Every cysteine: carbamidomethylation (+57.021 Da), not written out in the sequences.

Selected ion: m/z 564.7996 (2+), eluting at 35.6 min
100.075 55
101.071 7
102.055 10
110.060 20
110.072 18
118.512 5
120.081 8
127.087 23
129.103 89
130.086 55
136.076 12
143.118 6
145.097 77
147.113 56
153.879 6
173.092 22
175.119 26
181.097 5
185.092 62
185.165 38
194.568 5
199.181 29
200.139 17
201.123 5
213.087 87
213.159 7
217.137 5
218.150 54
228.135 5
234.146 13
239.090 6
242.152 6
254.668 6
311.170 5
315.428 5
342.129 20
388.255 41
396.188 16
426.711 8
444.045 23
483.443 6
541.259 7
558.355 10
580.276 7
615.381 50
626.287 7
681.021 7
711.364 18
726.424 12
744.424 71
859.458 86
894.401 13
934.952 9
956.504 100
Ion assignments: imm. E = 102.055, y1-H2O = 129.103, y1-NH3 = 130.086, a2 = 145.097, y1 = 147.113, b2 = 173.092, PD-CO internal = 185.092, y2-H2O = 200.139, y2-NH3 = 201.123, PD internal = 213.087, y2 = 218.150, GGL internal = 228.135, a3 = 242.152, PDE internal = 342.129, y4 = 388.255, y6 = 558.355, y7 = 615.381, y8 = 744.424, y9 = 859.458, y10 = 956.504
Rank 1: ATPDEGGLGLAK 99%
Modifications: none; Molecular formula: C48H81N13O18; Intensity explained: 68%; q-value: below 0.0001; Neutral mass: 1127.585 Da

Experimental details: Recorded for this sample: material: cell pellet. Digestion: trypsin. MS/MS acquired on Q Exactive.